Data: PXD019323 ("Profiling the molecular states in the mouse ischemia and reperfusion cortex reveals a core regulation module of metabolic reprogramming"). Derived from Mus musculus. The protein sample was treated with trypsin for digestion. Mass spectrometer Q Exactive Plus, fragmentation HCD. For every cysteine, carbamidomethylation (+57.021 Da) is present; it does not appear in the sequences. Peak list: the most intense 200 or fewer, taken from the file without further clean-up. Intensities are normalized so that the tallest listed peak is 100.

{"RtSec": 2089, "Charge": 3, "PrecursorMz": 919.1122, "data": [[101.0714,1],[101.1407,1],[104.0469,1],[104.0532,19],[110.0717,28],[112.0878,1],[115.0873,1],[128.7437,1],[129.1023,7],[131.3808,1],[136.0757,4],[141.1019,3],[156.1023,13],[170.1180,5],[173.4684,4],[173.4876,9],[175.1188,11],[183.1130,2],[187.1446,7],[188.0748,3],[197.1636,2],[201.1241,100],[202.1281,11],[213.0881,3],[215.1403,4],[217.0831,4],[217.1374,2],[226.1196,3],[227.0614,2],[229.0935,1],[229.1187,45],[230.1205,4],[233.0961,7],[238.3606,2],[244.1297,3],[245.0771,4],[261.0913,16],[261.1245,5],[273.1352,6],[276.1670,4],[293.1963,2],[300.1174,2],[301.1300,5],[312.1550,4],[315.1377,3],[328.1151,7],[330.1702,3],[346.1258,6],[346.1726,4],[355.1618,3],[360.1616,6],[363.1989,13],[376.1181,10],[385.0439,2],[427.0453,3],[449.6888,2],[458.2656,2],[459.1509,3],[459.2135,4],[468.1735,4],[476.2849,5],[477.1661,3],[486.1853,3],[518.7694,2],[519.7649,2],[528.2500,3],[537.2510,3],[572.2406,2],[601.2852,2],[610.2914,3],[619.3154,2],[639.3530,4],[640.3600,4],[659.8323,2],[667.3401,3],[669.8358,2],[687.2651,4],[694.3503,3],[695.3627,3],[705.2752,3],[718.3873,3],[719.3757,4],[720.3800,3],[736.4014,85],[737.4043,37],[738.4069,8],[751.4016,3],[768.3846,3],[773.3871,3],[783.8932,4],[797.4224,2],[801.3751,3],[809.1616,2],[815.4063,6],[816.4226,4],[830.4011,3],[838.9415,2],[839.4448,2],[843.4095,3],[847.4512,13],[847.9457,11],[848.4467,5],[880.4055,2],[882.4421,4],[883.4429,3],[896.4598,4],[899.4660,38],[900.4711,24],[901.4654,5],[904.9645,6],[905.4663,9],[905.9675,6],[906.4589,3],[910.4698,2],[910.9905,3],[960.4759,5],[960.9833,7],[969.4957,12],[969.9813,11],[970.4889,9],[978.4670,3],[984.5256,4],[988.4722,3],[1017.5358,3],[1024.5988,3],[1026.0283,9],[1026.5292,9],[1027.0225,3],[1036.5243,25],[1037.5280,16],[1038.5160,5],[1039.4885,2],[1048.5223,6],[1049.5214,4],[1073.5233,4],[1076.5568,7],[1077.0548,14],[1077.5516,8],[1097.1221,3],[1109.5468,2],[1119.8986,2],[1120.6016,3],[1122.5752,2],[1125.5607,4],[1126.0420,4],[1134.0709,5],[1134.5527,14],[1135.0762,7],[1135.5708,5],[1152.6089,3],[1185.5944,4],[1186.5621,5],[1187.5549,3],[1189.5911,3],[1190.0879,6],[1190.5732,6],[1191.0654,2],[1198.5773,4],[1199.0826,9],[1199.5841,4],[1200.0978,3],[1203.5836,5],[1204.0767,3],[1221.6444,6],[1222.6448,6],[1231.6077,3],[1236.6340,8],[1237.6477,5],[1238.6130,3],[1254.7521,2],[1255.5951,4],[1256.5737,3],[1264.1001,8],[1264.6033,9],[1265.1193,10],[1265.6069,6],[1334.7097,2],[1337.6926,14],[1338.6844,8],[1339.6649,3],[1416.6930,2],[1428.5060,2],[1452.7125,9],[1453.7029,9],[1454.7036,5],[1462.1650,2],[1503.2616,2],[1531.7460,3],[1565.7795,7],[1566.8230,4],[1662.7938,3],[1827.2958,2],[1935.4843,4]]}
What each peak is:
175.1188: y1
276.1670: y2
363.1989: y3
476.2849: y4
639.3530: y5
736.4014: y6
899.4660: y7
1036.5243: y8
518.7694: y8++
1236.6340: y9
1337.6926: y10
1452.7125: y11
1565.7795: y12
847.4512: y13++
904.9645: y14++
969.4957: y15++
1026.0283: y16++
1076.5568: y17++
1134.0709: y18++
1198.5773: y19++
1264.1001: y20++
229.1187: b2
360.1616: b3
705.2752: b6
346.1726: y3-NH3
458.2656: y4-H2O
718.3873: y6-H2O
719.3757: y6-NH3
882.4421: y7-NH3
838.9415: y13-NH3++
896.4598: y14-NH3++
960.4759: y15-H2O++
960.9833: y15-NH3++
1125.5607: y18-NH3++
1189.5911: y19-H2O++
1190.0879: y19-NH3++
1255.5951: y20-NH3++
687.2651: b6-H2O
201.1241: a2
187.1446: internal TI-CO
215.1403: internal TI
217.0831: internal DT
233.0961: internal ME-CO
244.1297: internal DK
245.0771: internal ED
261.0913: internal ME
261.1245: internal YP
273.1352: internal HY-CO
301.1300: internal HY
328.1151: internal EDT-H2O
346.1258: internal EDT
376.1181: internal MED
477.1661: internal MEDT
104.0532: M immonium
110.0717: H immonium
112.0878: R-NH3 immonium
136.0757: Y immonium
202.1281: a2 iso1
230.1205: b2 iso1
720.3800: y6-NH3 iso1
737.4043: y6 iso1
738.4069: y6 iso2
839.4448: y13-NH3++ iso1
847.9457: y13++ iso1
848.4467: y13++ iso2
883.4429: y7-NH3 iso1
900.4711: y7 iso1
905.4663: y14++ iso1
905.9675: y14++ iso2
1026.5292: y16++ iso1
1027.0225: y16++ iso2
1037.5280: y8 iso1
1077.0548: y17++ iso1
1077.5516: y17++ iso2
1199.0826: y19++ iso1
1199.5841: y19++ iso2
1237.6477: y9 iso1
1264.6033: y20++ iso1
1338.6844: y10 iso1
Rank 1: DIMEDTIEDKLDTK[Lactyl]HYPYISTR, probability 0.90
Molecular formula: C120H187N29O43S | Monoisotopic mass: 2754.3058 Da | Mass error: +3.2 ppm | Intensity explained: 68% | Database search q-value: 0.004 | Precursor neutral mass: 2754.315 Da